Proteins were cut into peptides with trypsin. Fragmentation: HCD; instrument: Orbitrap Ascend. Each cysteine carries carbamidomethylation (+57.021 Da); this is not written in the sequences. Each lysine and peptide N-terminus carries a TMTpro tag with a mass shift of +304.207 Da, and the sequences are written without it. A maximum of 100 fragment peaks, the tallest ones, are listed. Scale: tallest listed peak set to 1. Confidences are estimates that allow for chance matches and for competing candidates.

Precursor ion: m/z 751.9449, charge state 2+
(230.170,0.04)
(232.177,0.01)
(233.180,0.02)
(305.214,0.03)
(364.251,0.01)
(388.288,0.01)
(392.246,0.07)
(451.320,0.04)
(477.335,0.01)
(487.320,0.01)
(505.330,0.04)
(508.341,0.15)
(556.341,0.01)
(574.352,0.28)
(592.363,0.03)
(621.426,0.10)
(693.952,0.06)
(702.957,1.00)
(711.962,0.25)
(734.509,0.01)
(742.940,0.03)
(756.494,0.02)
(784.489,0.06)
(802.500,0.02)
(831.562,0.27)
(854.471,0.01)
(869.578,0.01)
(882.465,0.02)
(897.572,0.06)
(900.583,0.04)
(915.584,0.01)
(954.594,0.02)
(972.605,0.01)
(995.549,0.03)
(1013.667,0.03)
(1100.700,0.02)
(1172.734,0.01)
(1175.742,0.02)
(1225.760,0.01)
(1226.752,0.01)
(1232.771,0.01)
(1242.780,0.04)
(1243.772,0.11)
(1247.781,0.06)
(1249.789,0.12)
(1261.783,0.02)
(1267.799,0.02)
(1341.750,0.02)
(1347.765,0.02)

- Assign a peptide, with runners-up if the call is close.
    SLS(+79.97)PIIGK, probability 0.99

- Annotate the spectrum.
  tag ion (305.21) | a1 (364.25) | b1 (392.25) | y1 (451.32) | a2 (477.34) | b2-H2O (487.32) | b2 (505.33) | y2 (508.34) | b3-H3PO4 (574.35) | y3 (621.43) | prec-H3PO4(2+) (702.96) | y4 (734.51) | prec-H2O(2+) (742.94) | b5-H3PO4 (784.49) | y5 (831.56) | a5 (854.47) | b5 (882.47) | b6-H3PO4 (897.57) | y6-H3PO4 (900.58) | b7-H3PO4 (954.59) | b6 (995.55) | y7-H3PO4 (1013.67)

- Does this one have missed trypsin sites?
  Zero.

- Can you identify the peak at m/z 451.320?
  For m/z 451.320, the assignment is y1: the last residue (K), charge 1+.

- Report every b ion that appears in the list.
  b1, b2, b5 and b6.

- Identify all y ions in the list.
  y1, y2, y3, y4 and y5.